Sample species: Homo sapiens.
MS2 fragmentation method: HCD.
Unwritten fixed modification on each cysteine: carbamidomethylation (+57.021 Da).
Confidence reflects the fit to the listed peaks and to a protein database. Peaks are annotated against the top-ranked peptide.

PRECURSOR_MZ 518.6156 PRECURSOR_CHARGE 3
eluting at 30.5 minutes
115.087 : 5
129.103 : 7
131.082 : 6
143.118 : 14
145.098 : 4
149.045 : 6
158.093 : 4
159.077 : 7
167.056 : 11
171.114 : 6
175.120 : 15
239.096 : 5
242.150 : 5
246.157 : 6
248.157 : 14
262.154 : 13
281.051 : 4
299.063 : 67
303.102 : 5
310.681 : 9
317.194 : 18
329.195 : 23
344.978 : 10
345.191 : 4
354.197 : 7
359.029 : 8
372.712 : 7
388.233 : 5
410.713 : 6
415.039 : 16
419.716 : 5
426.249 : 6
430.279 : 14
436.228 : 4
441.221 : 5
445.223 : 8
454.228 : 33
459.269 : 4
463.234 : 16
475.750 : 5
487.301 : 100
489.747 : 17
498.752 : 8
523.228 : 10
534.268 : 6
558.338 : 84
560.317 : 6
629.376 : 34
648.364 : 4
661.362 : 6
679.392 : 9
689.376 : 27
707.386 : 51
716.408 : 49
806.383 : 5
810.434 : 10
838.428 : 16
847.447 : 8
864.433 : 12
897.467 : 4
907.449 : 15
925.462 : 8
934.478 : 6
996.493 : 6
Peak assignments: 175.120 (y1 +R); 246.157 (y2 +A); 317.194 (y3 +A); 430.279 (y4 +L); 487.301 (y5 +G); 558.338 (y6 +A); 629.376 (y7 +A); 716.408 (y8 +S); 847.447 (y9 +M); 934.478 (y10 +S); 329.195 (b3 +TAR); 426.249 (b4 +P); 262.154 (b5++ +P); 310.681 (b6++ +P); 707.386 (b7 +S); 354.197 (b7++); 838.428 (b8 +M); 419.716 (b8++); 925.462 (b9 +S); 463.234 (b9++); 996.493 (b10 +A); 498.752 (b10++); 534.268 (b11++ +A); 158.093 (y1-NH3); 689.376 (b7-H2O); 345.191 (b7-H2O++); 410.713 (b8-H2O++); 907.449 (b9-H2O); 454.228 (b9-H2O++); 489.747 (b10-H2O++); 145.098 (a2); 679.392 (a7); 810.434 (a8); 897.467 (a9); 131.082 (internal SA-CO); 143.118 (internal GL-CO); 159.077 (internal SA); 171.114 (internal GL); 242.150 (internal AGL)
Top hit: TARPPPSMSAAGLAAR - confident
Calculated mass: 1552.8144 Da; Error: +6.8 ppm; Share of listed intensity explained: 74%; Bond coverage: 13 of 15; Protein: Serine/arginine repetitive matrix protein 2 (SRRM2, Q9UQ35); Taxon: Homo sapiens; Order not shown by the fragments: T1-R3